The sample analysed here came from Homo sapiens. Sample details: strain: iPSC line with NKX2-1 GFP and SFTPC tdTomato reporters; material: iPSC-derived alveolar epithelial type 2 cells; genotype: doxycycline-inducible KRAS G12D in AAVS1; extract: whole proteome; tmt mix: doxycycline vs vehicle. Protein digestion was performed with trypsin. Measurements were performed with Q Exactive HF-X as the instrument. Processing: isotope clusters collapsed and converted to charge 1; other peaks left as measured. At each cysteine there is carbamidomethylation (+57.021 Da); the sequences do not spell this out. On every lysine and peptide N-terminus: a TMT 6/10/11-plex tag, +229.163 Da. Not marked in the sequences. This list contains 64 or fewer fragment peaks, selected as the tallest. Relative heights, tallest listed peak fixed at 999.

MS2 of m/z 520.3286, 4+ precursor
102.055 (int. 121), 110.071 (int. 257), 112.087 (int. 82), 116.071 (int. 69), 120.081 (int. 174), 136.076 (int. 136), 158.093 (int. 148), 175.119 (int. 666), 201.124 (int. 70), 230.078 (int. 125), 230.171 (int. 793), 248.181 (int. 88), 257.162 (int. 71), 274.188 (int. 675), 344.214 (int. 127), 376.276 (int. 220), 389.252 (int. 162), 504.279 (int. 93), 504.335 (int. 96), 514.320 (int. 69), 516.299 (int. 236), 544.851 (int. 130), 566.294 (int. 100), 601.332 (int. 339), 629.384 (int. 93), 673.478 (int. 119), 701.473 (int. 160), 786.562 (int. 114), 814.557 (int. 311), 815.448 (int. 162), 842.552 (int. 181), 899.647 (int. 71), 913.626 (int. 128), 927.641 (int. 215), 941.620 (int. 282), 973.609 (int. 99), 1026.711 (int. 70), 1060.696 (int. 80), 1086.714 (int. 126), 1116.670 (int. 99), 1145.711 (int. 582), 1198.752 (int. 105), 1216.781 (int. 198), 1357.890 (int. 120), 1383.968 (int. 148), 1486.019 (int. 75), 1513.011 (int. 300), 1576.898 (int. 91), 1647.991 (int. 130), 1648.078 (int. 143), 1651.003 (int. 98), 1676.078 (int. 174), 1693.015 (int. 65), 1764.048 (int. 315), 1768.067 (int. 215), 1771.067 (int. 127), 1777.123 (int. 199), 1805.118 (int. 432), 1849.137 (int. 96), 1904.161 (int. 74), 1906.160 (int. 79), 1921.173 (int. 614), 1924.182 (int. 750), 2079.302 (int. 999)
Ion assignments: 175.119: y1 +R, 274.188: y2 +V, 566.294: y4 +YE, 344.214: b1 +N, 701.473: b2 +K, 814.557: b3 +L, 927.641: b4 +I, 1026.711: b5 +V, 1383.968: b6 +K, 1513.011: b7 +E, 1676.078: b8 +Y, 1805.118: b9 +E, 158.093: y1-NH3, 257.162: y2-NH3, 673.478: a2, 786.562: a3, 899.647: a4, 1648.078: a8, 1777.123: a9, 102.055: immonium E, 112.087: immonium R-NH3, 136.076: immonium Y, 230.171: whole tag
Peptide call: NKLIVKEYEVR (0.99)
Modifications: only the fixed ones; Calculated mass: 2077.2868 Da; Precursor mass error: -0.7 ppm; Backbone bonds with an ion: 10 of 10; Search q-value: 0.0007; Protein: Testis-specific Y-encoded-like protein 1 (TSPYL1, Q9H0U9); Organism: Homo sapiens